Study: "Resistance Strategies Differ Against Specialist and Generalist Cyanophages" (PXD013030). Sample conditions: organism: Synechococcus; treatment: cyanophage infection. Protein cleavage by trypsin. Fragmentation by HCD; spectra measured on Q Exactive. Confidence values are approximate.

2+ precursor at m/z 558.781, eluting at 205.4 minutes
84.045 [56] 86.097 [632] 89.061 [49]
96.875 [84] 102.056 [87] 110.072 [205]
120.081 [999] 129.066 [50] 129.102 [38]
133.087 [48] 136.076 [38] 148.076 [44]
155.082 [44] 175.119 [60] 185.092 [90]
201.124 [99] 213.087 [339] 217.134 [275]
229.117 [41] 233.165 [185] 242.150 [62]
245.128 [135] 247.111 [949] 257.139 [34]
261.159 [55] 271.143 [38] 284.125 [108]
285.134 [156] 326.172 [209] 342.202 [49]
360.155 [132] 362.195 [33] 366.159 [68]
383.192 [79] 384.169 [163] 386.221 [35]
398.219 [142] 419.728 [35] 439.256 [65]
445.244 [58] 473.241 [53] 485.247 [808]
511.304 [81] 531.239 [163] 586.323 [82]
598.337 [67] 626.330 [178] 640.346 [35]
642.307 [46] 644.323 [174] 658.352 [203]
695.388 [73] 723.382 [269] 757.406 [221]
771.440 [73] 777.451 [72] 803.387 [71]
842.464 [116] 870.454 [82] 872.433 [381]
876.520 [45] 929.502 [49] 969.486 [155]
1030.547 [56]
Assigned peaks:
m/z 247.111: y2
m/z 384.169: y3
m/z 531.239: y4
m/z 644.323: y5
m/z 757.406: y6
m/z 872.433: y7
m/z 969.486: y8
m/z 485.247: y8++
m/z 245.128: b2
m/z 360.155: b3
m/z 473.241: b4
m/z 586.323: b5
m/z 870.454: b7
m/z 366.159: y3-H2O
m/z 217.134: a2
m/z 445.244: a4
m/z 185.092: internal-PD-CO
m/z 201.124: internal-DL-CO
m/z 213.087: internal-PD
m/z 229.117: internal-DL
m/z 233.165: internal-LF-CO
m/z 257.139: internal-FH-CO
m/z 261.159: internal-LF
m/z 285.134: internal-FH
m/z 326.172: internal-PDL
m/z 342.202: internal-DLL
m/z 398.219: internal-LFH
m/z 439.256: internal-PDLL
m/z 511.304: internal-LLFH
m/z 723.382: internal-PDLLFH
m/z 86.097: imm. L/I
m/z 110.072: imm. H
m/z 120.081: imm. F
Proposed peptides:
  FPDLLFHPM	99%
PTMs: none
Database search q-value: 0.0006
Cleavage: one end was not made by the enzyme